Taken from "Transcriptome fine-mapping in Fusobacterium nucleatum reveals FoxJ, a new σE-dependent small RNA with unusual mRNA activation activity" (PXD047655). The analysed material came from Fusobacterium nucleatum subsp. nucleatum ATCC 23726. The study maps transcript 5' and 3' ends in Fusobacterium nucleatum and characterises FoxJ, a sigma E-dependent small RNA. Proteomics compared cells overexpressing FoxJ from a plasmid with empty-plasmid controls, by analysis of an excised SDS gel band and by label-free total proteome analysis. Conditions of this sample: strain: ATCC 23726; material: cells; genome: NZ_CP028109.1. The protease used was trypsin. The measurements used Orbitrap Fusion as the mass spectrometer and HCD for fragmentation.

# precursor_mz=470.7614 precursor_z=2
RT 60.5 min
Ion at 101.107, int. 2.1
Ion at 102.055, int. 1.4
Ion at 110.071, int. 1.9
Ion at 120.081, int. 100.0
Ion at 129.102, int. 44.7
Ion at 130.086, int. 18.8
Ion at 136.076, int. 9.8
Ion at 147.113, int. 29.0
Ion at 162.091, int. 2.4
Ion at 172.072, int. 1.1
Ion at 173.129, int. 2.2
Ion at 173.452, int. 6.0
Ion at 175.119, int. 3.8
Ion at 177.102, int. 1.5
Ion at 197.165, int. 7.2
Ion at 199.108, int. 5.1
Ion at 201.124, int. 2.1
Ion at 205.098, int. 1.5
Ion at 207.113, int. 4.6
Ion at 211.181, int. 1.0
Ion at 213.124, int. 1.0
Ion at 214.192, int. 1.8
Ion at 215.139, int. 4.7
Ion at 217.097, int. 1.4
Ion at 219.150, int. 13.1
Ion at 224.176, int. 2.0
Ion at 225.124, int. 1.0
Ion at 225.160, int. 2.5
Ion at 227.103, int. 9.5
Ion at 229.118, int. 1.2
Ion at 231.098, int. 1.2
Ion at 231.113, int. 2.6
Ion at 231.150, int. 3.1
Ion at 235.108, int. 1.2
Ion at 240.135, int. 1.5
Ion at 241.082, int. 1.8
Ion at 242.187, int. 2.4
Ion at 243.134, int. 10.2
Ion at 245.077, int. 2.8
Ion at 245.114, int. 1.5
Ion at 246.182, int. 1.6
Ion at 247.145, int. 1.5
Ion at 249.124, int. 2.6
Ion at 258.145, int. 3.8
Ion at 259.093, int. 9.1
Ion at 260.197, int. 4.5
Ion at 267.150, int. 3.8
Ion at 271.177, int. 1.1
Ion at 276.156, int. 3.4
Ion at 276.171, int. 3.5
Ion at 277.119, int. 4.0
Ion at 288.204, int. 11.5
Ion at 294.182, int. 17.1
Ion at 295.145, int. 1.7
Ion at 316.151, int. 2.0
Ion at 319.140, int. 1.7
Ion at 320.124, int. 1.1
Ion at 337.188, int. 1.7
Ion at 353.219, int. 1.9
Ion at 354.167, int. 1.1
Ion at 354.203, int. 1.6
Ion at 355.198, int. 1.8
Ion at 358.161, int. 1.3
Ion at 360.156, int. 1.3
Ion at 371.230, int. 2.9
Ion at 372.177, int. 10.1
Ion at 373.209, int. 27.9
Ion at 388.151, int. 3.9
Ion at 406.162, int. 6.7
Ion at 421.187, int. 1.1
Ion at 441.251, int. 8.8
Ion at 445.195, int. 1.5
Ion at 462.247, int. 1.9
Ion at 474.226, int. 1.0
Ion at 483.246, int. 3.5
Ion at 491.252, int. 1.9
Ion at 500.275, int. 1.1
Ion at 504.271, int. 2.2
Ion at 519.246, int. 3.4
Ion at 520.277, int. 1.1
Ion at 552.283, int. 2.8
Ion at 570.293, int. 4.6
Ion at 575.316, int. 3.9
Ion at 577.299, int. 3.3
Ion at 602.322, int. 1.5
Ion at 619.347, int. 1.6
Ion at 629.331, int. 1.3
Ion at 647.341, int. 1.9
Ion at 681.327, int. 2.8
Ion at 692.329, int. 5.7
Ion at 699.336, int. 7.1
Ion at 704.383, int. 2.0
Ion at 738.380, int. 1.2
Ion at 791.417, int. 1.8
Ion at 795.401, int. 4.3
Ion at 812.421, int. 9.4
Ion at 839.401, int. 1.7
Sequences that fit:
1) KLEEFFK (prob. 0.95)
PTMs: none
Molecular formula: C46H69N9O12
Precursor mass error: +1.8 ppm
Cleavages seen: 6 of 6
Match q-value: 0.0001
Measured neutral mass: 939.508 Da
Marked peaks:
101.11  a1
102.06  immonium E
120.08  immonium F
129.10  y1-H2O
130.09  y1-NH3
147.11  y1
214.19  a2
215.14  int LE-CO
224.18  b2-H2O
225.12  int LE-H2O
225.16  b2-NH3
231.10  int EE-CO
241.08  int EE-H2O
242.19  b2
243.13  int LE
249.12  int EF-CO
259.09  int EE
267.15  int FF-CO
276.17  y2-H2O
277.12  int EF
294.18  y2
295.15  int FF
353.22  b3-H2O
354.17  int LEE-H2O
354.20  b3-NH3
371.23  b3
372.18  int LEE
388.15  int EEF-H2O
406.16  int EEF
441.25  y3
462.25  precursor-NH3(2+)
483.25  b4-NH3
500.28  b4
519.25  int LEEF
552.28  y4-H2O
570.29  y4
619.35  a5
629.33  b5-H2O
647.34  b5
681.33  y5-H2O
699.34  y5
795.40  y6-NH3
812.42  y6